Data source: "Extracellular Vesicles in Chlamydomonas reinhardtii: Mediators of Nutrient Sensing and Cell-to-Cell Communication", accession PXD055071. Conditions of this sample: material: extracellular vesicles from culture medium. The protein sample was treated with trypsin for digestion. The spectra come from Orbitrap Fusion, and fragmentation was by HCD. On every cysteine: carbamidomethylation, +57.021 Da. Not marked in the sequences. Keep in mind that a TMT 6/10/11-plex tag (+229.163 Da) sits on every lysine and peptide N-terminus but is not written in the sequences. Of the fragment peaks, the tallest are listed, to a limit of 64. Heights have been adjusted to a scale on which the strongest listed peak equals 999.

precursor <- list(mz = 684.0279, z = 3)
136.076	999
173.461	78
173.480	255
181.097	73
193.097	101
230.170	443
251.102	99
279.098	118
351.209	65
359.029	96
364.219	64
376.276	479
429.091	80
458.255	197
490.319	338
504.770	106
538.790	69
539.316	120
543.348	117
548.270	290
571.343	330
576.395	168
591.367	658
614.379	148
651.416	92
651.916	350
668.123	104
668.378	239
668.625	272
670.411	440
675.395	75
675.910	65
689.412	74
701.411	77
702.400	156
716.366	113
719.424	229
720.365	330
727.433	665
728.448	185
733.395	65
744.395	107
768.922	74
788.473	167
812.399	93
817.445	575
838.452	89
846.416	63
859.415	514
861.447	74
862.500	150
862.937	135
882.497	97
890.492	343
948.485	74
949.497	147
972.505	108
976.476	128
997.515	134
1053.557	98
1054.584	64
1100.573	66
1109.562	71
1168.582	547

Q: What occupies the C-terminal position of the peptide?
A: K (lysine).

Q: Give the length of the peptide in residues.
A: The peptide has 13 residues.

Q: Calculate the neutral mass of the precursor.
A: 2049.062 Da, obtained as 3 × (m/z − 1.00728).

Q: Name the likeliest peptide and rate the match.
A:
* NNIVGYYDYQTNK (confidence 99%)

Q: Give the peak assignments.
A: imm Y at 136.076, cleaved tag at 230.170, internal YD-CO at 251.102, internal YD at 279.098, y4-H2O^2+ at 351.209, y1 at 376.276, b2 at 458.255, y2 at 490.319, a3 at 543.348, b3 at 571.343, y3 at 591.367, b4 at 670.411, y4-H2O at 701.411, y4-NH3 at 702.400, y4 at 719.424, b5 at 727.433, a6 at 862.500, y5 at 882.497, b6 at 890.492, y6 at 997.515, b7 at 1053.557, b8 at 1168.582

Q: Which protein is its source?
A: Uncharacterized protein (CHLRE_11g467539v5, A8JF43), residues 212 to 224; the same sequence is also encoded elsewhere (other genes: 1).

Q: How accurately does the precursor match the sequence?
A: From the calculated m/z, 684.0264, an error of +2.2 ppm follows.

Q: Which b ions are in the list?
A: b2, b3, b4, b5, b6, b7 and b8.

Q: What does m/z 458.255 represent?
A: m/z 458.255: b2, the first 2 residues (NN), charge 1+.